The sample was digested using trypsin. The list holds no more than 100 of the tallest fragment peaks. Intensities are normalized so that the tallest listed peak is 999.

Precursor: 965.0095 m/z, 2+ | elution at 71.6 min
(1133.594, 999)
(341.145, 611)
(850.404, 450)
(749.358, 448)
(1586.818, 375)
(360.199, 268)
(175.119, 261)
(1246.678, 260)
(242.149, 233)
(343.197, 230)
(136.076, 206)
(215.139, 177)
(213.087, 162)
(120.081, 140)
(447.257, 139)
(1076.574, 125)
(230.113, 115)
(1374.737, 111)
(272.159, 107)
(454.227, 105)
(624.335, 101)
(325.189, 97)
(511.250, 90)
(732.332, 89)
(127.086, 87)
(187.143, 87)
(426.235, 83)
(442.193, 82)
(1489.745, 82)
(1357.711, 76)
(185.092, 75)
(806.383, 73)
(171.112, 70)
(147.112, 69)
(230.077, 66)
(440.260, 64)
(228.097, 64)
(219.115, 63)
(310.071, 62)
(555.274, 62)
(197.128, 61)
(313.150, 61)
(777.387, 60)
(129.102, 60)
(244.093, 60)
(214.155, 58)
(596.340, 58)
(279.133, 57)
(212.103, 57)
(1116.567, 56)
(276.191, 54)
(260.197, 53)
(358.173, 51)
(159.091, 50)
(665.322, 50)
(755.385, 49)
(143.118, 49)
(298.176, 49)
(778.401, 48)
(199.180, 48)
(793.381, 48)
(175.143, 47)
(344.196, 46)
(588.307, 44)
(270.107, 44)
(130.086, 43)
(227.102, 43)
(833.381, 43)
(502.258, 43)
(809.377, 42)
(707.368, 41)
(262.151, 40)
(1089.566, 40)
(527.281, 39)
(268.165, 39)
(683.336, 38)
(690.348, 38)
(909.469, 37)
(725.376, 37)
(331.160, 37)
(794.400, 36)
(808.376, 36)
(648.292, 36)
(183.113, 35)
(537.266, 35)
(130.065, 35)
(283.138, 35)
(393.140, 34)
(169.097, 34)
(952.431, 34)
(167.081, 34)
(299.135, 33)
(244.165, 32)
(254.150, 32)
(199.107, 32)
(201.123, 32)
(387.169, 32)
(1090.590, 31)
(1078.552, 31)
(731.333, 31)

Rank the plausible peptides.
AGITPDQIGIITPYEGQR, probability 0.99

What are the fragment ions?
175.119 y1, 360.199 y3, 749.358 y6, 850.404 y7, 1076.574 y9, 1133.594 y10, 1246.678 y11, 1374.737 y12, 1586.818 y14, 242.149 b3, 343.197 b4, 555.274 b6, 683.336 b7, 732.332 y6-NH3, 833.381 y7-NH3, 1116.567 y10-NH3, 1357.711 y12-NH3, 325.189 b4-H2O, 537.266 b6-H2O, 665.322 b7-H2O, 214.155 a3, 527.281 a6, 143.118 internal GI-CO, 171.112 internal GI, 185.092 internal PD-CO, 187.143 internal IT-CO, 197.128 internal IT-H2O, 199.107 internal TP, 213.087 internal PD, 215.139 internal IT, 244.093 internal DQ, 254.150 internal GIT-H2O, 272.159 internal GIT, 341.145 internal PDQ, 442.193 internal TPDQ, 454.227 internal PDQI, 511.250 internal PDQIG, 624.335 internal PDQIGI, 136.076 immonium Y

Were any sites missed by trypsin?
Zero missed sites.

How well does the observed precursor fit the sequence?
The calculated m/z comes out at 965.0074, for an error of +2.1 ppm.

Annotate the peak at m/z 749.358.
It is y6 at m/z 749.358: the last 6 residues (PYEGQR), charge 1+.